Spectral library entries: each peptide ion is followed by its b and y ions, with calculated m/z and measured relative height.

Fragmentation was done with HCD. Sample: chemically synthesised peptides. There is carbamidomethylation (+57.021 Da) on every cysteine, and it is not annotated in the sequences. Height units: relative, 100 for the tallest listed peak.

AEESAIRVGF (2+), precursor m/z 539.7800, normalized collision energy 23
166.086 14 y1
201.087 94 b2
223.108 23 y2
322.176 15 y3
330.130 29 b3
331.703 2 y6^2
375.219 1 y7^2
379.196 4 b7^2
417.162 12 b4
428.730 4 b8^2
439.740 24 y8^2
478.277 50 y4
488.199 19 b5
504.261 8 y9^2
591.361 62 y5
601.283 11 b6
662.398 36 y6
749.430 80 y7
757.384 19 b7
856.452 19 b8
878.473 100 y8
913.474 9 b9
1007.516 2 y9

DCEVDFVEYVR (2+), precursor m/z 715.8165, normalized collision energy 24
175.119 18 y1
274.187 8 y2
276.065 42 b2
405.107 62 b3
437.251 16 y3
504.176 14 b4
566.293 23 y4
665.362 24 y5
766.271 8 b6
812.430 26 y6
927.457 100 y7
1026.526 58 y8
1155.568 48 y9

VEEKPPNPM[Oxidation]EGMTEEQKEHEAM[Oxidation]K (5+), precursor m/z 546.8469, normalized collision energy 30
147.113 10 y1
229.118 52 b2
294.148 10 y2
358.161 6 b3
365.185 16 y3
397.706 10 b7^2
444.716 4 y7^2
446.232 13 b8^2
459.210 16 y11^3
494.228 11 y4
508.745 9 y8^2
519.750 3 b9^2
521.897 4 y13^3
564.912 3 y14^3
573.266 27 y9^2
584.271 4 b10^2
612.782 5 b11^2
631.287 11 y5
637.788 29 y10^2
646.274 100 y16^3
688.312 58 y11^2
748.991 28 y19^3
753.832 14 y12^2
760.329 14 y6
782.343 25 y13^2
794.404 20 b7
846.864 24 y14^2
920.382 11 y15^2
968.908 10 y16^2

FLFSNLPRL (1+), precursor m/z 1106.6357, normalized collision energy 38
261.160 100 b2
288.203 3 y2
385.256 56 y3
408.228 24 b3
495.260 5 b4
498.340 13 y4
609.303 11 b5
612.383 8 y5
699.415 6 y6
722.387 16 b6
975.541 17 b8

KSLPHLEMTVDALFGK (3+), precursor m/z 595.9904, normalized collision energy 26
147.113 12 y1
204.134 27 y2
268.166 5 y5^2
282.169 29 b5^2
329.218 6 b3
338.711 31 b6^2
351.203 29 y3
375.213 10 y7^2
403.232 66 b7^2
464.287 11 y4
468.752 26 b8^2
491.257 3 y9^2
519.276 25 b9^2
535.324 28 y5
563.330 41 b5
568.810 3 b10^2
612.321 5 y11^2
626.324 29 b11^2
650.351 75 y6
661.842 23 b12^2
680.850 15 y12^2
718.384 11 b13^2
729.376 70 y13^2
749.419 46 y7
785.919 10 y14^2
791.919 4 b14^2
805.457 5 b7
820.429 13 b15^2
829.435 100 y15^2
850.467 59 y8
936.497 6 b8
981.507 59 y9
1037.545 4 b9
1110.550 44 y10
1223.634 13 y11

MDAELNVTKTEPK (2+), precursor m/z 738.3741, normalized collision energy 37
147.113 14 y1
244.166 98 y2
247.075 100 b2
318.112 71 b3
373.208 5 y3
447.154 32 b4
458.759 4 y8^2
474.256 23 y4
515.301 7 y9^2
560.238 3 b5
579.822 2 y10^2
602.351 18 y5
615.340 5 y11^2
672.854 1 y12^2
674.281 2 b6
703.398 43 y6
773.350 5 b7
802.467 24 y7
916.510 48 y8
1029.594 30 y9
1103.540 4 b10
1158.636 10 y10
1229.674 7 y11
1232.583 2 b11
1344.701 6 y12

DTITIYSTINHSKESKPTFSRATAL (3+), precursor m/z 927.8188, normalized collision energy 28
217.082 15 b2
330.166 10 b3
431.214 24 b4
830.444 14 y15^2
887.466 19 y16^2
909.965 21 b16^2
944.008 13 y17^2
963.526 53 y9
994.532 19 y18^2
1038.048 63 y19^2
1119.579 100 y20^2
1176.121 30 y21^2
1226.645 43 y22^2
1325.677 9 b24^2

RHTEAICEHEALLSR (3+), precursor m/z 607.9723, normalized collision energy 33
175.119 23 y1
262.151 11 y2
262.632 6 b4^2
294.167 3 b2
298.151 17 b5^2
354.693 3 b6^2
375.235 12 y3
395.215 4 b3
413.233 42 y7^2
434.708 11 b7^2
477.754 4 y8^2
488.319 21 y4
499.230 9 b8^2
524.258 15 b4
557.769 21 y9^2
559.356 90 y5
567.759 45 b9^2
595.295 44 b5
614.311 4 y10^2
632.280 45 b10^2
649.830 4 y11^2
667.799 41 b11^2
688.399 100 y6
708.379 43 b6
724.341 16 b12^2
764.875 4 y13^2
780.883 4 b13^2
824.399 7 b14^2
825.458 41 y7
833.404 8 y14^2
868.409 10 b7
954.500 19 y8
997.452 54 b8
1114.531 20 y9

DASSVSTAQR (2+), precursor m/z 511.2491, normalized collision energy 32
175.119 20 y1
187.071 31 b2
374.215 14 y3
475.262 28 y4
562.294 100 y5
661.363 30 y6
748.395 40 y7
835.427 37 y8

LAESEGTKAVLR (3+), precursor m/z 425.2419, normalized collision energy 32
175.119 31 y1
185.128 31 b2
288.203 14 y2
293.705 5 y5^2
344.229 3 y6^2
372.740 32 y7^2
387.271 19 y3
437.261 18 y8^2
458.309 60 y4
480.777 100 y9^2
545.299 73 y10^2
580.817 98 y11^2
586.404 35 y5
687.451 16 y6
744.473 73 y7
873.515 24 y8
960.547 42 y9
1089.590 1 y10

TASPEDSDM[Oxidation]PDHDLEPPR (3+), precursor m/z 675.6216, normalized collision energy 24
173.092 31 b2
260.124 13 b3
369.224 12 y3
538.262 9 y9^2
611.780 5 y10^2
669.293 11 y11^2
712.809 8 y12^2
770.323 21 y13^2
834.844 6 y14^2
863.437 6 y7
883.370 100 y15^2
926.886 37 y16^2
962.405 6 y17^2

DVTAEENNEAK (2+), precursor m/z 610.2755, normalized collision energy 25
147.113 6 y1
215.103 69 b2
218.150 9 y2
316.150 35 b3
347.193 3 y3
387.187 9 b4
417.185 4 y7^2
452.704 4 y8^2
461.235 5 y4
503.228 90 y9^2
516.230 8 b5
552.762 2 y10^2
575.278 15 y5
645.273 2 b6
704.321 42 y6
759.316 1 b7
833.364 87 y7
873.358 1 b8
904.401 67 y8
1002.401 2 b9
1005.448 100 y9
1073.438 1 b10